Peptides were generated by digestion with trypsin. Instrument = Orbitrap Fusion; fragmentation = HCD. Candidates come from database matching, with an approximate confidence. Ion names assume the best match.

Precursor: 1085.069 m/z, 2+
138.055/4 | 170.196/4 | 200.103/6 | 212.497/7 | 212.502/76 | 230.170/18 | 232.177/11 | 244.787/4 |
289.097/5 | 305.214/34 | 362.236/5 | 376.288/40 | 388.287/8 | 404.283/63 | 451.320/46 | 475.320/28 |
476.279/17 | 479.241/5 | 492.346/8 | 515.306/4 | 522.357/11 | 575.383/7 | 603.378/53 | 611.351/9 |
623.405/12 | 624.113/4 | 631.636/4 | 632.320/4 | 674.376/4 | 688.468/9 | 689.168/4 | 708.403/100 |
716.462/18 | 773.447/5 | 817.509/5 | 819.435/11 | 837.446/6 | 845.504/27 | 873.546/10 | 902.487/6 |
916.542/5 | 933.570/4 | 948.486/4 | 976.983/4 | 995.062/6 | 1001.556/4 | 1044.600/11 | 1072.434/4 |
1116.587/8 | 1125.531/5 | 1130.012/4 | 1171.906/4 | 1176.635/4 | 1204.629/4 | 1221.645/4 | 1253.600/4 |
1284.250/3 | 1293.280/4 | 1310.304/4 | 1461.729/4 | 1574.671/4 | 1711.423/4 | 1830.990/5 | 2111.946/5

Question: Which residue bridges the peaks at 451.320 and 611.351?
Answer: The difference is 160.031, which corresponds to cysteine (C) with carbamidomethylation, residue mass 160.031.

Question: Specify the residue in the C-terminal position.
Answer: K, that is, lysine.

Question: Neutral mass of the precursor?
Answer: Neutral mass = 2 × (m/z − 1.00728) = 2168.123 Da.

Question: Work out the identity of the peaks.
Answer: y(1) +K(+304.21) = 451.320 | y(2) +C(+57.02) = 611.351 | y(3) +P = 708.403 | y(4) +E = 837.446 | y(6) +C(+57.02)Q = 1125.531 | y(7) +Q = 1253.600 | b(1) +(+304.21)-V = 404.283 | b(2) +A = 475.320 | b(3) +Q = 603.378 | b(4) +L = 716.462 | b(5) +E = 845.504 | b(6) +A = 916.542 | b(7) +Q = 1044.600 | b(8) +C(+57.02) = 1204.629 | b(10) +QE = 1461.729 | y(4)-H2O = 819.435 | y(5)-NH3 = 948.486 | a(1) = 376.288 | a(3) = 575.383 | a(4) = 688.468 | a(5) = 817.509 | a(8) = 1176.635 | int. AQ = 200.103 | int. QC(+57.02) = 289.097 | tag ion = 305.214

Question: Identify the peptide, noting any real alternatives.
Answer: (+304.21)-VAQLEAQC(+57.02)QEPC(+57.02)K(+304.21)
Est. probability: 0.99
Runners-up: n/a

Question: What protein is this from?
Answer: Fibrinogen gamma chain (Fgg, P02680), residues 154 to 166.